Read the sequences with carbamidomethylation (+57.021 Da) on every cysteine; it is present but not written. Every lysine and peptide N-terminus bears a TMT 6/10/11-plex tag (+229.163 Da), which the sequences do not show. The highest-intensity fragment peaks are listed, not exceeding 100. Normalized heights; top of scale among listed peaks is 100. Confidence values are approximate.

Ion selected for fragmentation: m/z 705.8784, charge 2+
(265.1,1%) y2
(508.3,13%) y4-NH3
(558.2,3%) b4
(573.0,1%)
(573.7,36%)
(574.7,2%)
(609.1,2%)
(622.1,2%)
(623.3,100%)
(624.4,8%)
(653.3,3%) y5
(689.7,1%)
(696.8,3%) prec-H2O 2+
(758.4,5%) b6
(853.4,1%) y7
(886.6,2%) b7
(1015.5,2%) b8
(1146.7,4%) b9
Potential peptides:
1) GTAVTVQEMVF, probability 90%
Elemental formula: C60[13C]4H104N13[15N]O19S
Precursor error: -0.4 ppm
Share of listed intensity explained: 20%
Bonds covered: 5 of 10
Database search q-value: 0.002
Residues the ladder does not order: G1-V4, T5-V6, V10-F11

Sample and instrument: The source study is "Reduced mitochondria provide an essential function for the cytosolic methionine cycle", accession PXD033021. The sample material stems from Paratrimastix pyriformis. The digestion used trypsin. These are CID spectra acquired on Orbitrap Fusion. Fragments were measured at unit resolution, so match them within 0.5 m/z.